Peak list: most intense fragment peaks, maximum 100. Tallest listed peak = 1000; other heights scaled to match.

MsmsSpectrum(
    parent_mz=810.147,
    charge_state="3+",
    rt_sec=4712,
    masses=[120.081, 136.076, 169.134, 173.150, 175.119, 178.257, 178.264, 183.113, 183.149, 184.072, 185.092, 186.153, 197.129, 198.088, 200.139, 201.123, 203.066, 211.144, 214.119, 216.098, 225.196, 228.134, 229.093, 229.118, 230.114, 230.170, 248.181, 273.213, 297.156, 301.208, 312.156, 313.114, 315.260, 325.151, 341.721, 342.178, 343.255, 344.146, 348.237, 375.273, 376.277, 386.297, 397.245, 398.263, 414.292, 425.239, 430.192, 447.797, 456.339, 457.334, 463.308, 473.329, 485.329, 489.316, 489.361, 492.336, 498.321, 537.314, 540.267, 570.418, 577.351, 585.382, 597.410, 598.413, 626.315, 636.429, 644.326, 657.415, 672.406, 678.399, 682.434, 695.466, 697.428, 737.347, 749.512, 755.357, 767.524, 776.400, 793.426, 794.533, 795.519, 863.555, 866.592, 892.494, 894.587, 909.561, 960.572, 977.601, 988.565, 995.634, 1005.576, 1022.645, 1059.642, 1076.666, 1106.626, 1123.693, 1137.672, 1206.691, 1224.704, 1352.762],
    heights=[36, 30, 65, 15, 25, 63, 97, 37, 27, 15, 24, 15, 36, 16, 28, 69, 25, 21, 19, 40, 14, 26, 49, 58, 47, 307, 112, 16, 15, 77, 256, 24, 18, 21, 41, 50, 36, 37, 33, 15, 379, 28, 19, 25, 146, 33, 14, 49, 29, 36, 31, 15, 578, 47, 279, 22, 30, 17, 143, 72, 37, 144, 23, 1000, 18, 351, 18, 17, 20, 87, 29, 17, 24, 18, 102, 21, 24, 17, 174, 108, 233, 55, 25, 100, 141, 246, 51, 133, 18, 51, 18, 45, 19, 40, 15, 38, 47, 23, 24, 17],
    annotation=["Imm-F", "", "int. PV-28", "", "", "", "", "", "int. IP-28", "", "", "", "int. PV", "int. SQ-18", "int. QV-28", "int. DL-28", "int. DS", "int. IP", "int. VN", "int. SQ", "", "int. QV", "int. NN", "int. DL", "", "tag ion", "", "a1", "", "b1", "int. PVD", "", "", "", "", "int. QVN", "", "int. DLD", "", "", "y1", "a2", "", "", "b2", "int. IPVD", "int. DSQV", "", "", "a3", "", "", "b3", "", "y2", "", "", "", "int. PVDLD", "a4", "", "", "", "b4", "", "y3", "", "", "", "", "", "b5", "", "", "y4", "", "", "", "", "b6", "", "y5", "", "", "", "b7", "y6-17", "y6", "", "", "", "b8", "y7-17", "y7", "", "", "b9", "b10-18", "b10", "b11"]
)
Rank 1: (tmt)-AIAIPVDLDSQVNNLFLK(tmt), 0.99
Chemical formula: C106[13C]8H188N24[15N]2O31
Monoisotopic mass: 2427.4143 Da
Share of listed intensity explained: 70%
Bond coverage: 17 of 17
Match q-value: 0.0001
Residues the ladder does not order: none

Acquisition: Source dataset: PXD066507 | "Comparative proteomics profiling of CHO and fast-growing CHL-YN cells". The sample was prepared from Cricetulus griseus. The sample: tmt channels: CHO-K1-IgG cells, CHL-YN-IgG cells, lung tissue (triplicates); fraction: 24. For digestion, trypsin was used. Peptides were fragmented with HCD and the spectra were recorded on Orbitrap Fusion Lumos.